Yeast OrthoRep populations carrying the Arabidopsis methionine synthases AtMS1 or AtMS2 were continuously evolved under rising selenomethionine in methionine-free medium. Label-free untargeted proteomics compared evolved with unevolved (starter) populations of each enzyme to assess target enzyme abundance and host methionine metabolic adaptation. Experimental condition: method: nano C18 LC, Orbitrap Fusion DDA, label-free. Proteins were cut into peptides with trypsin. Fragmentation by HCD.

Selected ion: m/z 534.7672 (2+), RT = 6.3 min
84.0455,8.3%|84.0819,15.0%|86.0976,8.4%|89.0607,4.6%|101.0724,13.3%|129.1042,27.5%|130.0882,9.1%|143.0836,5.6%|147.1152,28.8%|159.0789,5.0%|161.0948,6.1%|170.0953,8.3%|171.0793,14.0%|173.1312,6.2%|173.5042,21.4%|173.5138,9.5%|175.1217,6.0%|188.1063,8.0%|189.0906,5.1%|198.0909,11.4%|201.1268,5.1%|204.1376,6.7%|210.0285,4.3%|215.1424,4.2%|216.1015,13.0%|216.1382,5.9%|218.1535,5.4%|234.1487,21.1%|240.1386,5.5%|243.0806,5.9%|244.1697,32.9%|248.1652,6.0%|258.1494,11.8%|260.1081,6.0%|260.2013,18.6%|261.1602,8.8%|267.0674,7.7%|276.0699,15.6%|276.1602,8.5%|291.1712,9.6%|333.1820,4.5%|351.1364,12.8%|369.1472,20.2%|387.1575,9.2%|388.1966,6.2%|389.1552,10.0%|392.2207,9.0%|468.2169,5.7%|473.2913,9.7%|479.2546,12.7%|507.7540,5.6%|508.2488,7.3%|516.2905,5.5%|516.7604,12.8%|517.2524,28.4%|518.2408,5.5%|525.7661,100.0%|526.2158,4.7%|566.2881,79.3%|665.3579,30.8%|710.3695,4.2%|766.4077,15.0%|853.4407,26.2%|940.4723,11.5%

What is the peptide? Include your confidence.
- QSSTVSSTGSK	confident, 99%

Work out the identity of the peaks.
84.0455 -> Imm-Q-NH3 | 84.0819 -> Imm-K-NH3 | 101.0724 -> a1 | 129.1042 -> y1-H2O | 130.0882 -> y1-NH3 | 147.1152 -> y1 | 159.0789 -> internal-TG | 161.0948 -> internal-ST-CO | 171.0793 -> internal-ST-H2O | 173.1312 -> internal-TV-CO | 188.1063 -> a2 | 189.0906 -> internal-ST | 198.0909 -> b2-H2O | 201.1268 -> internal-TV | 216.1015 -> b2 | 216.1382 -> y2-H2O | 234.1487 -> y2 | 291.1712 -> y3 | 333.1820 -> y7++ | 387.1575 -> b4-NH3 | 392.2207 -> y4 | 479.2546 -> y5 | 525.7661 -> precursor-H2O++ | 566.2881 -> y6 | 665.3579 -> y7 | 766.4077 -> y8 | 853.4407 -> y9 | 940.4723 -> y10

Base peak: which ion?
The peak at m/z 525.7661 belongs to precursor-H2O++, i.e. the whole peptide after loss of water.